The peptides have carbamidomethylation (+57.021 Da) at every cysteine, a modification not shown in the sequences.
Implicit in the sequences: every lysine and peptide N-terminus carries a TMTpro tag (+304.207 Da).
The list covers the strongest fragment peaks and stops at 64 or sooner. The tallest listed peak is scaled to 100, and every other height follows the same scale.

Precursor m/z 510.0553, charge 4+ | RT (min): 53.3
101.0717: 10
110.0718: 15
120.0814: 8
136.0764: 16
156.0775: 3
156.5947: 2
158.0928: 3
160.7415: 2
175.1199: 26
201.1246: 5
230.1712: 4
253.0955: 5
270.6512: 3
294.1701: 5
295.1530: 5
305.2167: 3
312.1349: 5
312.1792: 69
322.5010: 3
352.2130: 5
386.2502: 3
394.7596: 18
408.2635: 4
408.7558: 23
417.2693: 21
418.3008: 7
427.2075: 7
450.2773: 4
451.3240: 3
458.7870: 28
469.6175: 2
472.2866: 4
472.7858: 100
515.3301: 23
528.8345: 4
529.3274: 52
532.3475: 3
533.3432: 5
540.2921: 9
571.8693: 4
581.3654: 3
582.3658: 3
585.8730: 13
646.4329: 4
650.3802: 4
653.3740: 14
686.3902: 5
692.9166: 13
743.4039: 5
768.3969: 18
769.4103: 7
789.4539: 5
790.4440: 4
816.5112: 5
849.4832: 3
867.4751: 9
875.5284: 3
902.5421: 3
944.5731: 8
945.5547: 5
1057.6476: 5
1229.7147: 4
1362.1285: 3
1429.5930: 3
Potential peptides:
1. RQGGIQLLVDLLDHR, confident
PTMs: only the fixed ones | Chemical formula: C83[13C]7H154N26[15N]2O25 | Calculated monoisotopic mass: 2036.1815 Da | Precursor mass error: +5.2 ppm | Share of listed intensity explained: 64% | Backbone bonds with an ion: 11 of 14 | Precursor neutral mass: 2036.192 Da
Matched peaks:
mz,ion
175.12,y1
312.18,y2
156.59,y2^2
427.21,y3
540.29,y4
270.65,y4^2
653.37,y5
768.40,y6
867.48,y7
352.21,b4^2
816.51,b5
408.76,b5^2
944.57,b6
472.79,b6^2
1057.65,b7
529.33,b7^2
585.87,b8^2
692.92,b10^2
158.09,y1-17
294.17,y2-18
295.15,y2-17
686.39,b4-17
253.10,internal DH
101.07,imm. Q
110.07,imm. H
305.22,intact tag

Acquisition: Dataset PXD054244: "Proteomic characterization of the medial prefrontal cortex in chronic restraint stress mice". The origin of the sample is Mus musculus. Recorded for this sample: material: medial prefrontal cortex. Digestion: trypsin. The instrument used was Orbitrap Fusion Lumos.